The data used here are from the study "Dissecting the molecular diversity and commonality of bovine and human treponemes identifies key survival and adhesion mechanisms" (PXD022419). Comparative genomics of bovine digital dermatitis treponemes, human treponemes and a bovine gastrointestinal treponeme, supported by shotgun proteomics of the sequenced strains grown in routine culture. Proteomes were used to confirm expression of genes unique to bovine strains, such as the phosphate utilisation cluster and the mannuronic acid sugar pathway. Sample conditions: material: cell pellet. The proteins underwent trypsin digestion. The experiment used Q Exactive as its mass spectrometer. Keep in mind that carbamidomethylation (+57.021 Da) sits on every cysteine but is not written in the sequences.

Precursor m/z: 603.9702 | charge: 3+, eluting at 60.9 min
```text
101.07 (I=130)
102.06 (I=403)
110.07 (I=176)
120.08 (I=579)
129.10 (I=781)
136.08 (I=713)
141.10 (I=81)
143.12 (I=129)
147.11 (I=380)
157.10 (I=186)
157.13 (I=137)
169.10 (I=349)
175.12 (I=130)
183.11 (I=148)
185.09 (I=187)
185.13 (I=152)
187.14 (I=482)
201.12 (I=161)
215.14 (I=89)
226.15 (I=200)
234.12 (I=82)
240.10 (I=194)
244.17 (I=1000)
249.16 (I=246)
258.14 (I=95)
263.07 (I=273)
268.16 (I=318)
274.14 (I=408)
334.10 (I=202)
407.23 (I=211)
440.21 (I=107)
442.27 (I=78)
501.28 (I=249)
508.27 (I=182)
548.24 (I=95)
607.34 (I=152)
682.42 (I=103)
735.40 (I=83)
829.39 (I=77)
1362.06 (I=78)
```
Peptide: TIDM[Oxidation]ALEGVEQVTYPK (confidence 99%)
Modifications: oxidation on M4 | Chemical formula: C79H128N18O28S | Calculated mass: 1808.8866 Da | Error: +1.2 ppm | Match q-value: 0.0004 | From protein: Pyruvate:ferredoxin (Flavodoxin) oxidoreductase (HMPREF9195_00206, A0AA87NRN2) | Precursor neutral mass: 1808.889 Da
What each peak is: 244.17 y2, 129.10 y1-H2O, 136.08 imm(Y), 187.14 a2, 102.06 imm(E), 147.11 y1, 407.23 y3, 334.10 int DM[Oxidation]A, 226.15 y2-H2O, 508.27 y4, 607.34 y5, 101.07 imm(Q), 548.24 b5, 215.14 b2, 735.40 y6